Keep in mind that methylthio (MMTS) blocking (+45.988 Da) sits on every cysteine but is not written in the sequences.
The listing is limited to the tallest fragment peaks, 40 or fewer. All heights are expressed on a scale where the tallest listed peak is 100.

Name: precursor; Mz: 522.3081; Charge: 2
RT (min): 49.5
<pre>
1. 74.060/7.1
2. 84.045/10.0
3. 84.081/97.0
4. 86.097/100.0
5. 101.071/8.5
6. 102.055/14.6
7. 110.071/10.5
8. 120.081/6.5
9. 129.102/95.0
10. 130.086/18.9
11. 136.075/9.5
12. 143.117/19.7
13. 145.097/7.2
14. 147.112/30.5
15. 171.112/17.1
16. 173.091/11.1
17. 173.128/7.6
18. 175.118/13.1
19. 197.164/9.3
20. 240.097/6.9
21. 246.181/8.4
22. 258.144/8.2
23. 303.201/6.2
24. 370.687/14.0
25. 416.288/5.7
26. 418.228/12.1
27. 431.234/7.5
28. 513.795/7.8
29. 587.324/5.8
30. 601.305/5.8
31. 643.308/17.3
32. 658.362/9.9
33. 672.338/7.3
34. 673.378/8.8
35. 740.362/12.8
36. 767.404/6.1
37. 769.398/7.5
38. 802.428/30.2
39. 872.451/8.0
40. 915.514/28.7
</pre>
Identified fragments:
ion	m/z
y1 +K	147.112
y2 +V	246.181
y3 +G	303.201
y4 +L	416.288
y6 +EQ	673.378
y7 +E	802.428
y8 +L	915.514
y1-18	129.102
y1-17	130.086
precursor-17(2+)	513.795
immonium E-18	84.045
immonium K-17	84.081
immonium L/I	86.097
immonium Q	101.071
immonium E	102.055
Sequence: KLEEQLGVK
ID confidence: 99%
Next best: -
Modifications: none; Calculated monoisotopic mass: 1042.6023 Da; Error: -0.6 ppm; Intensity explained: 65%; Bond coverage: 7 of 8; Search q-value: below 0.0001; Protein match: Nucleus-vacuole junction protein 2 (NVJ2, Q06833); Species: Saccharomyces cerevisiae; Precursor neutral mass: 1042.602 Da; Stretches of unproven order: E4-Q5

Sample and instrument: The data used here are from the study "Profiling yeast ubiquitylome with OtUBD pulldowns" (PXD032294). Species sampled: Saccharomyces cerevisiae. Recorded for this sample: material: whole cell lysate, affinity pulldown eluate; medium: YPD; time: mid-exponential phase. The proteins underwent trypsin digestion. Source instrument: Q Exactive.